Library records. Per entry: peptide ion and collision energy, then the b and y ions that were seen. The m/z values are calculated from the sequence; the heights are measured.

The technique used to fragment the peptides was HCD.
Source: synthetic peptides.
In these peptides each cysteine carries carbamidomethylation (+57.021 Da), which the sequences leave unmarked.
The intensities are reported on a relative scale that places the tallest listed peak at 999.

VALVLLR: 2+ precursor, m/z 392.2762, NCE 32
171.11 431 b2+
175.12 232 y1+
250.68 9 y4++
284.20 129 b3+
288.20 86 y2+
307.22 8 y5++
383.27 8 b4+
401.29 503 y3+
500.36 638 y4+
613.44 999 y5+
684.48 665 y6+

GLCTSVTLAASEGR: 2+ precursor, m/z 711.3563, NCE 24
171.11 72 b2+
175.12 91 y1+
232.14 89 y2+
331.14 299 b3+
361.18 36 y3+
432.19 88 b4+
448.22 263 y4+
519.25 340 y5+
590.29 597 y6+
618.29 80 b6+
626.30 319 y12++
703.37 381 y7+
804.42 999 y8+
832.42 55 b8+
903.49 360 y9+
974.50 33 b10+
990.52 495 y10+
1091.57 498 y11+
1251.60 67 y12+

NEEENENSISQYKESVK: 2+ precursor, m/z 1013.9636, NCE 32
147.11 322 y1+
244.09 931 b2+
246.18 180 y2+
333.21 446 y3+
373.14 748 b3+
462.26 430 y4+
502.18 300 b4+
590.35 440 y5+
616.22 129 b5+
745.26 245 b6+
753.41 376 y6+
763.38 131 y13++
881.47 161 y7+
892.42 254 y15++
946.34 54 b8+
968.50 999 y8+
1081.59 268 y9+
1168.62 444 y10+
1282.66 352 y11+
1525.75 119 y13+

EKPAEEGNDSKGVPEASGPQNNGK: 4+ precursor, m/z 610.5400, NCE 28
318.18 70 y3+
329.17 999 y6++
355.20 52 b3+
357.68 809 y7++
401.20 604 y8++
428.20 59 b8++
432.22 140 y4+
436.71 157 y9++
447.88 57 b13+++
480.23 155 b14+++
485.71 44 b9++
523.25 278 b15+++
546.93 414 b16+++
549.76 185 y11++
555.28 81 b5+
560.28 166 y5+
566.94 98 y17+++
575.94 220 b17+++
593.27 62 b11++
594.94 111 b18+++
621.78 66 b12++
657.33 900 y6+
671.32 625 b13++
684.32 140 b6+
714.35 662 y7+
784.37 538 b15++
801.38 534 y8+
819.88 668 b16++
863.40 233 b17++
872.42 199 y9+
891.91 264 b18++
1341.63 48 b13+

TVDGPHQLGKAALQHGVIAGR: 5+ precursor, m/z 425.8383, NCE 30
175.12 99 y1+
201.12 219 b2+
208.63 43 y4++
232.14 113 y2+
303.18 431 y3+
355.21 429 y7++
407.58 29 y12+++
416.26 864 y4+
419.24 50 y8++
426.59 30 y13+++
475.78 155 y9++
511.30 283 y10++
515.33 322 y5+
546.82 434 y11++
552.65 230 y16+++
572.35 999 y6+
585.00 126 y17+++
604.01 170 y18+++
610.86 67 y12++
639.38 125 y13++
642.35 240 y19+++
695.92 62 y14++
709.41 367 y7+
759.95 35 y15++
828.48 24 y16++
837.47 115 y8+
950.55 32 y9+
1092.63 20 y11+